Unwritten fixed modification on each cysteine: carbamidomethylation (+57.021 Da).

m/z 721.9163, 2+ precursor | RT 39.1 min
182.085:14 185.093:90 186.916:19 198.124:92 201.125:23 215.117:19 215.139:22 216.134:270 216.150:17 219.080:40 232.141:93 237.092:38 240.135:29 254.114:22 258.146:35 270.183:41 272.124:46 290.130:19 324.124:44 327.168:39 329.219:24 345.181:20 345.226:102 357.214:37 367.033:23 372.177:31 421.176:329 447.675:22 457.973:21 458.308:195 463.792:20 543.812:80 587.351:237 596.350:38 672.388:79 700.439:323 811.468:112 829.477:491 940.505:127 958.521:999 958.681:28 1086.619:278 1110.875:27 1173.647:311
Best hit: VGLSKEEIELLGR - almost certain
PTMs: none; Elemental formula: C63H111N17O21; Calculated monoisotopic mass: 1441.8140 Da; Precursor error: +2.8 ppm; Backbone bonds with an ion: 10 of 12; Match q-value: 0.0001; Measured neutral mass: 1441.818 Da
Explained peaks: y2 232.141, y3 345.226, y4 458.308, y5 587.351, y6 700.439, y7 829.477, y8 958.521, y9 1086.619, y9(2+) 543.812, y10 1173.647, y12(2+) 672.388, b3 270.183, b4 357.214, y2-17 215.117, y7-18 811.468, y8-18 940.505, a4 329.219, int. SK-18 198.124, int. LS 201.125, int. SK 216.134, int. KE-18 240.135, int. KE 258.146, int. EEI 372.177

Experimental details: Proteomics of empty E. coli prey bdelloplasts left after predation by a Bdellovibrio bacteriovorus mutant lacking the MIDAS adhesin gene bd0875. The aim was to show that predator proteins secreted during failed invasion remain in the dead prey. A single enriched sample was analysed. The sample: organism: Escherichia coli prey with Bdellovibrio bacteriovorus predator; strain: B. bacteriovorus HD100 Δbd0875 on E. coli S17-1; material: empty bdelloplasts enriched by Percoll gradient; genotype: predator deletion of bd0875 (MIDAS adhesin). Proteins were proteolysed with trypsin. Instrument: Q Exactive (fragmentation by HCD).